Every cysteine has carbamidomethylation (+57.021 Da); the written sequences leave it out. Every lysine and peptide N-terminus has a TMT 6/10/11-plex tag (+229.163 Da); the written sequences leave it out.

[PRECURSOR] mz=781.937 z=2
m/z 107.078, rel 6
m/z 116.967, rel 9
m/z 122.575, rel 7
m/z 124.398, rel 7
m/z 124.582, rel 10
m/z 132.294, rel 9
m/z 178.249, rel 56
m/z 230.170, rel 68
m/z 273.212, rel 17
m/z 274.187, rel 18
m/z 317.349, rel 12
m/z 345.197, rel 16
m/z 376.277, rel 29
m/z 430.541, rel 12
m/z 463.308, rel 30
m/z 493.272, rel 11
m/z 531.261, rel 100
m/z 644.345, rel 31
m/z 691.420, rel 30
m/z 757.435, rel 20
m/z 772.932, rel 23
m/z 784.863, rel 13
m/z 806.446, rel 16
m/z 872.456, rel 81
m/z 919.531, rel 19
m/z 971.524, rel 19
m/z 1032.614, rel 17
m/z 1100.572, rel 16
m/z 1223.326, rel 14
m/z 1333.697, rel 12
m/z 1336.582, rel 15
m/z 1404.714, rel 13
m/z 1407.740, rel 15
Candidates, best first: {"DADLLDVESK": 0.99}
Mods: only the fixed ones
Theoretical neutral mass: 1561.8605 Da
Share of listed intensity explained: 67%
Backbone bonds with an ion: 8 of 9
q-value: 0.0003
From protein: Pleckstrin homology-like domain family B member 2 (PHLDB2, Q86SQ0)
Residues: 711-720
Taxon: Homo sapiens
Stretches of unproven order: A2-D3
Annotated peaks:
- 230.17: whole tag
- 345.20: b1
- 376.28: y1
- 463.31: y2
- 531.26: b3
- 644.35: b4
- 691.42: y4
- 757.44: b5
- 772.93: parent-H2O^2
- 806.45: y5
- 872.46: b6
- 919.53: y6
- 971.52: b7
- 1032.61: y7
- 1100.57: b8

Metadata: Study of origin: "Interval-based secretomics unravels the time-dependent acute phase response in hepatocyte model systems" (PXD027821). Material from Homo sapiens was analysed. The sample: material: secretome (cell culture supernatant). Digest: trypsin. The data come from Q Exactive.